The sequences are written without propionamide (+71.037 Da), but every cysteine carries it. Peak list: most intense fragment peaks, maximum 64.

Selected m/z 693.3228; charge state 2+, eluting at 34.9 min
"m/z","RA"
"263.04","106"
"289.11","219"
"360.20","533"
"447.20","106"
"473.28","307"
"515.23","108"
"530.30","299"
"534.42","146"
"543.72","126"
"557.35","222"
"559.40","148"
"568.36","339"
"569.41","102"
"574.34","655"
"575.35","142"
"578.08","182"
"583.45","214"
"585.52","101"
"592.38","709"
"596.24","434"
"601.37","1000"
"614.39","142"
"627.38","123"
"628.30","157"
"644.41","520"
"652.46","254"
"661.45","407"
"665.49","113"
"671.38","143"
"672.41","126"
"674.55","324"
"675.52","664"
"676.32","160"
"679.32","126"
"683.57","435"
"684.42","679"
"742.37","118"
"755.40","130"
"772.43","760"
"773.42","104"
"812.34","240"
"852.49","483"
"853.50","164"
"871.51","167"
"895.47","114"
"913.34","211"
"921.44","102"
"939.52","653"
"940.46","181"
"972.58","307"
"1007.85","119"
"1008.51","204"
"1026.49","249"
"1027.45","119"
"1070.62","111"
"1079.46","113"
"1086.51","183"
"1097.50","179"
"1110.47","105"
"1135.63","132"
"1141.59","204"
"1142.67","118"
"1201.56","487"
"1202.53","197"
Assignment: AIDM(ox)SYDTLANR
Certainty: confident
Chemical formula: C57H92N16O22S | Monoisotopic mass: 1384.6293 Da | Precursor mass error: +1.3 ppm | Share of listed intensity explained: 48% | Cleavages seen: 8 of 11 | Observed mass: 1384.631 Da
Interpreted peaks: 289.11: y2, 360.20: y3, 447.20: b4, 473.28: y4, 557.35: y5-NH3, 574.34: y5, 575.35: y5 13C, 601.37: y10++, 671.38: y6-H2O, 679.32: b6-H2O, 684.42: p-H2O++, 812.34: b7, 852.49: y7, 853.50: y7 13C, 895.47: b8-H2O, 913.34: b8, 921.44: y8-H2O, 939.52: y8, 940.46: y8 13C, 1008.51: b9-H2O, 1026.49: b9, 1027.45: b9 13C, 1079.46: b10-H2O, 1086.51: y9, 1097.50: b10, 1201.56: y10, 1202.53: y10 13C

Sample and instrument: Sample conditions: run type: fraction series; organism: Methanosaeta and Candidatus Velamenicoccus archaeovorus (enrichment culture); material: cells; medium: methanogenic medium with limonene as carbon source; extract: 10 000 S pellet (10kS cells); fraction: gel slice 02. Digestion was done with trypsin. The mass spectrometer used was LTQ Orbitrap Velos, with CID as the fragmentation method. Fragment masses are of low resolution, good to about 0.5 m/z.